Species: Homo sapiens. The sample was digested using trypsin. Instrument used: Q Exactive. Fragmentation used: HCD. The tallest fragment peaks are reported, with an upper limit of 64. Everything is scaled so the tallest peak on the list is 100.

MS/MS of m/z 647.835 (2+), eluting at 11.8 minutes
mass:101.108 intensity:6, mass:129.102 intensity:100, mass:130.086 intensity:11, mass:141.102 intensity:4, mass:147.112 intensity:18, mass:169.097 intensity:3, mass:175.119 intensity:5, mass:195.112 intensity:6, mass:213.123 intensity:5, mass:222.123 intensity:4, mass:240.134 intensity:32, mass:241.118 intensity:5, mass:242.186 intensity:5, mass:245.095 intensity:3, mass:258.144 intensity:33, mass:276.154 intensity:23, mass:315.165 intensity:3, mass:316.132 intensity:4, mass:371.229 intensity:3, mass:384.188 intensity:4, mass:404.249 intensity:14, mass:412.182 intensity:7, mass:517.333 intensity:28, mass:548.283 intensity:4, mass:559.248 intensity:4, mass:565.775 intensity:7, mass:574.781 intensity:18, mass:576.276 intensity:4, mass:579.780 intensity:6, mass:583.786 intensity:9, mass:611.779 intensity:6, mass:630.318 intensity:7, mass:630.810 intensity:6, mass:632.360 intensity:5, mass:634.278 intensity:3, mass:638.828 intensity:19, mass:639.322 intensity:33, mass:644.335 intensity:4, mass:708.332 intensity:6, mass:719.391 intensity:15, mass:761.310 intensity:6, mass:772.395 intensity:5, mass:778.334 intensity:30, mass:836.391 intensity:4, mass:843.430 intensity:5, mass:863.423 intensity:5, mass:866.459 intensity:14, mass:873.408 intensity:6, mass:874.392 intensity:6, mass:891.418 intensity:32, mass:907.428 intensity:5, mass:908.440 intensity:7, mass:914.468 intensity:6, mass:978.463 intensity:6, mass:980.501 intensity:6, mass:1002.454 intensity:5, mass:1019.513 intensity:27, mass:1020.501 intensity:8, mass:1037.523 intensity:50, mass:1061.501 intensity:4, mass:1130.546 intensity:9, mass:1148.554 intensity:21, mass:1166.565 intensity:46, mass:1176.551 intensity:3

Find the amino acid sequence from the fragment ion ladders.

The precursor at m/z 647.835 with charge 2+ has a neutral mass of 1293.655 Da.

With water plus a proton (19.018) as the starting point, the y ladder from the C-terminus reads:
y1 147.112: +128.094 = K
y2 276.154: +129.042 = E
y3 404.249: +128.095 = K
y4 517.333: +113.084 = L/I
y5 632.360: +115.027 = D
y6 719.391: +87.031 = S
y7 866.459: +147.068 = F
y8 980.501: +114.042 = N
y9 1037.523: +57.022 = G
y10 1166.565: +129.042 = E
Remaining mass between the last y ion and MH+: 128.10 = K

Reading the b ions from the N-terminus, with a proton (1.007) as the start:
b2 258.144: +257.137 = tentatively E + K, or R + T, order unknown
b3 315.165: +57.021 = G
b5 576.276: +261.111 = tentatively F + N, order unknown
b7 778.334: +202.058 = tentatively A + M, or D + S, order unknown
b8 891.418: +113.084 = L/I
b9 1019.513: +128.095 = K
b10 1148.554: +129.041 = E
From the end of the b ladder to the whole peptide (MH+, less water): 128.10 = K

Peptide: KEGNFSDLKEK | calculated mass: 1293.656 Da. The masses do not tell L from I, so that choice is not read from the ladders.

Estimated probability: 99%
Peak annotations:
101.108: a(1)
129.102: y(1)-H2O
130.086: y(1)-NH3
147.112: y(1)
240.134: b(2)-H2O
241.118: b(2)-NH3
242.186: internal LK
258.144: b(2)
276.154: y(2)
315.165: b(3)
371.229: internal LKE
404.249: y(3)
412.182: b(4)-NH3
517.333: y(4)
548.283: a(5)
559.248: b(5)-NH3
565.775: b(10)-H2O^2+
574.781: b(10)^2+
576.276: b(5)
583.786: y(10)^2+
632.360: y(5)
638.828: parent-H2O^2+
639.322: parent-NH3^2+
719.391: y(6)
761.310: b(7)-NH3
778.334: b(7)
863.423: a(8)
866.459: y(7)
873.408: b(8)-H2O
874.392: b(8)-NH3
891.418: b(8)
980.501: y(8)
1019.513: b(9)
1020.501: y(9)-NH3
1037.523: y(9)
1130.546: b(10)-H2O
1148.554: b(10)
1166.565: y(10)